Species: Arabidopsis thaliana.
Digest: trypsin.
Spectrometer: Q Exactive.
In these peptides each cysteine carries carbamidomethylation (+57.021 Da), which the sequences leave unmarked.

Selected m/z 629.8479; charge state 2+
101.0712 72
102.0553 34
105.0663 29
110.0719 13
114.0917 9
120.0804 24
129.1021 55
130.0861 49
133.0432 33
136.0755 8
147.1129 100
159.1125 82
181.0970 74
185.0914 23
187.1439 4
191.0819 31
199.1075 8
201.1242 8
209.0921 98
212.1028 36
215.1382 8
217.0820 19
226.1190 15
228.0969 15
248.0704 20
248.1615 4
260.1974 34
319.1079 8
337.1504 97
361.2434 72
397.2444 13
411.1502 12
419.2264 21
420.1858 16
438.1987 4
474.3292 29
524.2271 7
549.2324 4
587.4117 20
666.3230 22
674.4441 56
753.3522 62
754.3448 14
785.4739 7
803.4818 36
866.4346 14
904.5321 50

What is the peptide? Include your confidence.
EPQTESLLTLK, confident

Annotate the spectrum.
immonium Q: 101.07
a1: 102.06
y1-H2O: 129.10
y1-NH3: 130.09
y1: 147.11
LT-CO internal: 187.14
a2: 199.11
SL internal: 201.12
b2-H2O: 209.09
LT internal: 215.14
ES internal: 217.08
PQ internal: 226.12
y2: 260.20
b3-H2O: 337.15
y3: 361.24
b4-H2O: 438.20
y4: 474.33
y5: 587.41
y6: 674.44
y7-H2O: 785.47
y7: 803.48
y8: 904.53

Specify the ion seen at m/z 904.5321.
m/z: 904.5321 | Ion: y8 | Description: the last 8 residues (TESLLTLK), charge 1+

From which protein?
Protein kinase domain-containing protein (C24_LOCUS25209, A0A5S9YDP3), residues 26 to 36 (other genes whose proteins hold it: 4).

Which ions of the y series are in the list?
y1, y2, y3, y4, y5, y6, y7 and y8.